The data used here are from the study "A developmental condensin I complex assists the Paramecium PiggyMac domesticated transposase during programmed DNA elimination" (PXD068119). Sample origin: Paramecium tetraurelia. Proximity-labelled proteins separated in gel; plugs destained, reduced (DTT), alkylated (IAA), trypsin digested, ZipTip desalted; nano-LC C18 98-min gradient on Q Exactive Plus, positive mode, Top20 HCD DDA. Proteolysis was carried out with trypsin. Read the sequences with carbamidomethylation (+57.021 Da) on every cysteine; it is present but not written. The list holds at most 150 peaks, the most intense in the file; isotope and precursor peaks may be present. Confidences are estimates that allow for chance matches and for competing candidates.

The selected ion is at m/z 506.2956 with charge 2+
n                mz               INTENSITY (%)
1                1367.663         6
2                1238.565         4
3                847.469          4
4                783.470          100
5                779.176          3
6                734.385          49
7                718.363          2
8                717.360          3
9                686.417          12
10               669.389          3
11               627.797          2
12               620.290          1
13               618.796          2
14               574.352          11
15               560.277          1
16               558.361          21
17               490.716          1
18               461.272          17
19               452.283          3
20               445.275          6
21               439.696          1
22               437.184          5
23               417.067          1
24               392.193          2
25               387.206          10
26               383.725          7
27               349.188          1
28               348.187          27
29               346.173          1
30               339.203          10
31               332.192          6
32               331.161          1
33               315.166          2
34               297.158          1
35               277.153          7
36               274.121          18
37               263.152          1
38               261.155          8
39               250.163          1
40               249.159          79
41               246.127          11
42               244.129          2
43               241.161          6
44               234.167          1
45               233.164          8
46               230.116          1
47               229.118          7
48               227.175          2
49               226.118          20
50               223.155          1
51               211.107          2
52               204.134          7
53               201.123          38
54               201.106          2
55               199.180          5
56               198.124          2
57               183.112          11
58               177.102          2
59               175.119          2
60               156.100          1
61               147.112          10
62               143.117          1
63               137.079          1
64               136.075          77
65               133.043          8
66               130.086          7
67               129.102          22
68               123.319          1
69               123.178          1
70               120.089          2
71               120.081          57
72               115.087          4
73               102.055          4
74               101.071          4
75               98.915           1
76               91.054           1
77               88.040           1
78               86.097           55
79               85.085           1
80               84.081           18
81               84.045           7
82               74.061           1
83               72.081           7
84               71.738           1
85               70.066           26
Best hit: EVPQLLQGK, 0.99
Elemental formula: C45H78N12O14
Error: +0.6 ppm
Share of listed intensity explained: 44%
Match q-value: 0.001
Source protein: Uncharacterized protein (GSPATT00011715001, A0CZC5)
Residues the ladder does not order: E1-V2
Annotated peaks:
783.470	y7
86.097	immonium L/I
201.123	a2
70.066	immonium P
129.102	y1-18
558.361	y5
84.081	immonium K-17
686.417	y6
147.112	y1
339.203	int(PQL)
204.134	y2
130.086	y1-17
72.081	immonium V
84.045	immonium E-18
383.725	y7-17^2
229.118	b2
445.275	y4
332.192	y3
101.071	immonium Q
102.055	a1
847.469	b8-18
669.389	y6-17
452.283	int(PQLL)
315.166	y3-17
211.107	b2-18
85.085	immonium K-17 13C